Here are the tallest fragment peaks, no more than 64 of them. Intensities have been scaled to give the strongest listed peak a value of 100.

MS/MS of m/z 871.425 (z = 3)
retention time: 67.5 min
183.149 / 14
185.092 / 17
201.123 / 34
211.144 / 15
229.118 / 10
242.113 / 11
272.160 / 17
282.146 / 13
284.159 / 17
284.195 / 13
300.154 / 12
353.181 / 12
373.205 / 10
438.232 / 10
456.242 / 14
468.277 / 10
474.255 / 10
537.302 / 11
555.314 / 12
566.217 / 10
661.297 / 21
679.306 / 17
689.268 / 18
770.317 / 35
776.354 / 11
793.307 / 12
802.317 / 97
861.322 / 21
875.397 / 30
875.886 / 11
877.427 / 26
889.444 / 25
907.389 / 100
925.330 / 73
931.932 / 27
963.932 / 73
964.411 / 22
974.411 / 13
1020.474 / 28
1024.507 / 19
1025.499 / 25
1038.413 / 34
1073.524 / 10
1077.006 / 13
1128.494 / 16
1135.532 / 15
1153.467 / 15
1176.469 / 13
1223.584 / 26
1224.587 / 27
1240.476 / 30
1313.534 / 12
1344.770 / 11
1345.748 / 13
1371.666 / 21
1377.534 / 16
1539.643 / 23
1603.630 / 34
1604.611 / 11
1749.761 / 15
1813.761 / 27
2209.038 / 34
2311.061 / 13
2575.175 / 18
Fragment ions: y7 (925.330) | y8 +L (1038.413) | y10 +SD (1240.476) | y11 +H (1377.534) | y11^2+ (689.268) | y13 +PE (1603.630) | y13^2+ (802.317) | y15 +PL (1813.761) | y15^2+ (907.389) | y16^2+ +L (963.932) | y17^2+ +I (1020.474) | y18^2+ +L (1077.006) | y20 +TG (2311.061) | b2 +VT (201.123) | y8-CH4SO (974.411) | y10-CH4SO (1176.469) | y11-CH4SO (1313.534) | y13-CH4SO^2+ (770.317) | y13-H2O^2+ (793.307) | y15-CH4SO (1749.761) | y16-CH4SO^2+ (931.932) | b3-H2O (284.159) | b6-H2O (555.314) | int LP-CO (183.149) | int LP (211.144) | int DL (229.118) | int TGL (272.160) | int GLI (284.195) | int TTGL (373.205) | int PEHSD (566.217) | int PEHSDL (679.306)
Proposed peptides: {"VTTTGLILPLPEHSDLPAC[Carbamidomethyl]C[Carbamidomethyl]M[Oxidation]DR": "99%"}
Elemental formula: C110H182N30O37S3
Calculated monoisotopic mass: 2611.2444 Da
Explained intensity: 60%

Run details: The sample was taken from Sordaria macrospora. Sample conditions: strain: R19027 (wild type); genotype: wild type; genome: PRJNA391581; material: mycelium; time: 7 days; medium: BMM liquid medium; method: trypsin digestion, pH 8. The proteins had been digested by trypsin.